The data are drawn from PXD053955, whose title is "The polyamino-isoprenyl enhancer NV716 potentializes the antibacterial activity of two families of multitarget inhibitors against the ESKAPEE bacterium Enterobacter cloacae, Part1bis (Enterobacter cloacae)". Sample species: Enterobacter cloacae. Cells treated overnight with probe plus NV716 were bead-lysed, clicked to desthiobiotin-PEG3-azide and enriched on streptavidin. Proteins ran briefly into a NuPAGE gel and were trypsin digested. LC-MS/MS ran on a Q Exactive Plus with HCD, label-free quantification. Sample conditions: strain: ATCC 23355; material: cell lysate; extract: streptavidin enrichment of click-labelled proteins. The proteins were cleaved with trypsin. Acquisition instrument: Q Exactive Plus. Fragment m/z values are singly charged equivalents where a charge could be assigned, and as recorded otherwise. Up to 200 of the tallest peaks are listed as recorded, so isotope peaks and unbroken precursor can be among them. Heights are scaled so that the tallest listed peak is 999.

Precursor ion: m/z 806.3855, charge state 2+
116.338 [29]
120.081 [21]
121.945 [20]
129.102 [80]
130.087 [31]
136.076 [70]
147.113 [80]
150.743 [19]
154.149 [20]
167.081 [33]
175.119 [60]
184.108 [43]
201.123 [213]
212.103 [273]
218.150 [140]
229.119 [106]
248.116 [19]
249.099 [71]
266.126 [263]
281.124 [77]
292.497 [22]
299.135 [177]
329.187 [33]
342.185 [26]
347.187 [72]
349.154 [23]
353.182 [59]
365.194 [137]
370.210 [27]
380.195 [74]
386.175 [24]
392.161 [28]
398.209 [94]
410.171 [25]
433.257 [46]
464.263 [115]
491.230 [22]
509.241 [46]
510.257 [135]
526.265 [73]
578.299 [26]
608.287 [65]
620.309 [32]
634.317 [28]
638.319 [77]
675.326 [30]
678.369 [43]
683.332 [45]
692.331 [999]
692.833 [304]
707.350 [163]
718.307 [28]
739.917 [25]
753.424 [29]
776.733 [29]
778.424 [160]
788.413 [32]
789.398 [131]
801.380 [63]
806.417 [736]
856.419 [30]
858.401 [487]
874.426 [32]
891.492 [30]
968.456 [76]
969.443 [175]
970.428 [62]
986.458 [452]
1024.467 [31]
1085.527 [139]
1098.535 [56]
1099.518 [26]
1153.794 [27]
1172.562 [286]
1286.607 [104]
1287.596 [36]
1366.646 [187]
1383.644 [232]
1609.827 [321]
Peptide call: VEPNSVQGYQYEAK
How sure: 99%
PTMs: none | Elemental formula: C71H106N18O25 | Precursor error: -0.7 ppm | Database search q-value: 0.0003 | Stretches of unproven order: V1-E2, Y11-E12
Identified fragments:
129.102  y1-H2O
130.087  y1-NH3
136.076  imm(Y)
147.113  y1
184.108  internal PN-CO
201.123  a2
212.103  internal PN
218.150  y2
229.119  b2
281.124  internal PNS-H2O
299.135  internal PNS
329.187  y3-H2O
349.154  internal QGY
509.241  b5-H2O
510.257  y4
526.265  internal PNSVQ
620.309  y5-H2O
638.319  y5
683.332  y12-H2O(2+)
692.331  y12(2+)
692.833  y12(2+) 13C
801.380  y6
858.401  y7
968.456  y8-H2O
969.443  y8-NH3
986.458  y8
1085.527  y9
1172.562  y10
1286.607  y11
1383.644  y12